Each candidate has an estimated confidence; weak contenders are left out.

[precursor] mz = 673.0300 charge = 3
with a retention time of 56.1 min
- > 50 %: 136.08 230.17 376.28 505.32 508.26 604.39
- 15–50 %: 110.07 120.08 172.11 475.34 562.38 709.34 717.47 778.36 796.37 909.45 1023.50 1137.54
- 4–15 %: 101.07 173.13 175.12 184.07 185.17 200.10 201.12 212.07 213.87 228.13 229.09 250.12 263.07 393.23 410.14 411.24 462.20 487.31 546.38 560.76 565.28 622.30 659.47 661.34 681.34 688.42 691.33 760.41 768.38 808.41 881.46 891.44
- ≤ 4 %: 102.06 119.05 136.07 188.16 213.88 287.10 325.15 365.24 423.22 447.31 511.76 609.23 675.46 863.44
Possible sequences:
* (+229.16)-YDGGSSINNYIVEK(+229.16)	99%
Modified residues: a TMT 6/10/11-plex tag on the N-terminus and a TMT 6/10/11-plex tag on K14
Formula: C84[13C]8H143N19[15N]2O29
Theoretical neutral mass: 2016.0570 Da
Error: +5.5 ppm
Explained intensity: 69%
Backbone bonds with an ion: 13 of 13
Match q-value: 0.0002
Protein: Titin (Ttn, A2ASS6)
Protein's organism: Mus musculus
Residues the ladder does not order: none
Interpreted peaks:
102.06  immonium E
136.08  immonium Y
173.13  int(SI-CO)
201.12  int(SI)
228.13  int(IN)
229.09  int(NN)
230.17  whole tag
365.24  a1
376.28  y1
393.23  b1
487.31  y2-H2O
505.32  y2
508.26  b2
565.28  b3
604.39  y3
622.30  b4
681.34  a5
691.33  b5-H2O
709.34  b5
717.47  y4
768.38  a6
778.36  b6-H2O
796.37  b6
881.46  a7
891.44  b7-H2O
909.45  b7
1023.50  b8
1137.54  b9

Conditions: In terms of species, the sample is from Mus musculus. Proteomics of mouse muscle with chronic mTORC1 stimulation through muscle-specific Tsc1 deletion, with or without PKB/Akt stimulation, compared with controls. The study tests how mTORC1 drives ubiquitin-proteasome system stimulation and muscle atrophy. Experimental condition: material: skeletal muscle. Proteins were proteolysed with trypsin. The peptides were measured on Q Exactive HF.